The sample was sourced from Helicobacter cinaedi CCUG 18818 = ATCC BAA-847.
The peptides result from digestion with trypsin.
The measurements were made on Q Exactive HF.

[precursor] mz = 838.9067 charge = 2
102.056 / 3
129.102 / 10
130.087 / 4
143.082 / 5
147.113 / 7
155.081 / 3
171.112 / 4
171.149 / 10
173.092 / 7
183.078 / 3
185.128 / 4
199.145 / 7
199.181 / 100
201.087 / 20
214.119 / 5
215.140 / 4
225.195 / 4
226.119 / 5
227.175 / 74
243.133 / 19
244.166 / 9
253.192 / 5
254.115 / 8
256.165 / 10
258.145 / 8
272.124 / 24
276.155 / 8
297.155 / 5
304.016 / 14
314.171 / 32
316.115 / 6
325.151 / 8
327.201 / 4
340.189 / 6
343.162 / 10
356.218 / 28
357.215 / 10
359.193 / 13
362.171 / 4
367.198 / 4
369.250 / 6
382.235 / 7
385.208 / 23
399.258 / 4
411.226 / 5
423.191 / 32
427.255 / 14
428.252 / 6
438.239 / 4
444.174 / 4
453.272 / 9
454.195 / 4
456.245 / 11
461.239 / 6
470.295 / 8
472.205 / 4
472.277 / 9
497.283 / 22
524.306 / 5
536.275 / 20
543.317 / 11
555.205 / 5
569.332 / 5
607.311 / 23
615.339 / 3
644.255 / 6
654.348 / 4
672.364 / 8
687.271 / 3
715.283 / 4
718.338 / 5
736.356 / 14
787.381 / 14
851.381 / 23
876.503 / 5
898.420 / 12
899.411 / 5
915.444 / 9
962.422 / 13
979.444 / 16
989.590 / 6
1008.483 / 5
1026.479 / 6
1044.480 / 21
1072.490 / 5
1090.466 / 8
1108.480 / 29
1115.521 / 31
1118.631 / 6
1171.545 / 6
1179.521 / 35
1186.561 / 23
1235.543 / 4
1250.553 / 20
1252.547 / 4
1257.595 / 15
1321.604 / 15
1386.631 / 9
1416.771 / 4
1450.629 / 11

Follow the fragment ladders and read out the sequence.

Precursor at m/z 838.9067 and 2+, hence neutral mass 1675.799 Da.

Here is the y series, read from the C-terminus and starting from water plus a proton (19.018):
y1 147.113: +128.095 = K
y2 276.155: +129.042 = E
y3 423.191: +147.036 = M(+15.99)
y4 536.275: +113.084 = L/I
y5 607.311: +71.036 = A
y6 736.356: +129.045 = E
y7 851.381: +115.025 = D
y8 979.444: +128.063 = Q
y9 1108.480: +129.036 = E
y10 1179.521: +71.041 = A
y11 1250.553: +71.032 = A
y12 1321.604: +71.051 = A
y13 1450.629: +129.025 = E
From the last y ion to the intact peptide (MH+): 226.18 = a gap consistent with L/I + L/I

Reading the b ions from the N-terminus, with a proton (1.007) as the start:
b2 227.175: +226.168 = a gap consistent with L/I + L/I
b3 356.218: +129.043 = E
b4 427.255: +71.037 = A
b6 569.332: +142.077 = a gap consistent with A + A

So far the sequence reads (226.168 Da)EAAAEQDEALM(ox)EK, with masses in place of the unread parts. L stands for leucine or isoleucine, which have the same mass.

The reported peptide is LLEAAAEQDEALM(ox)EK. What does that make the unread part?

226.168: LL, 226.168 by calculation
Whole peptide: calculated 1675.797 Da, measured 1675.799.

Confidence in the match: confident, 99%
Identified fragments: 102.056: Imm-E; 129.102: y1-H2O; 130.087: y1-NH3; 143.082: int(AA); 147.113: y1; 173.092: int(EA-CO); 183.078: int(EA-H2O); 185.128: int(AL); 199.181: a2; 201.087: int(EA); 214.119: int(AAA); 215.140: int(LE-CO); 227.175: b2; 243.133: int(LE); 254.115: int(EAA-H2O); 258.145: y2-H2O; 272.124: int(EAA); 276.155: y2; 314.171: int(LEA); 316.115: int(DEA); 343.162: int(EAAA); 356.218: b3; 359.193: y3-CH4SO; 385.208: int(LEAA); 399.258: a4; 423.191: y3; 427.255: b4; 444.174: int(AEQD); 472.277: y4-CH4SO; 536.275: y4; 543.317: y5-CH4SO; 569.332: b6; 607.311: y5; 718.338: y6-H2O; 736.356: y6; 787.381: y7-CH4SO; 851.381: y7; 915.444: y8-CH4SO; 962.422: y8-NH3; 979.444: y8; 1044.480: y9-CH4SO; 1090.466: y9-H2O; 1108.480: y9; 1115.521: y10-CH4SO; 1179.521: y10; 1186.561: y11-CH4SO; 1250.553: y11; 1257.595: y12-CH4SO; 1321.604: y12; 1386.631: y13-CH4SO; 1450.629: y13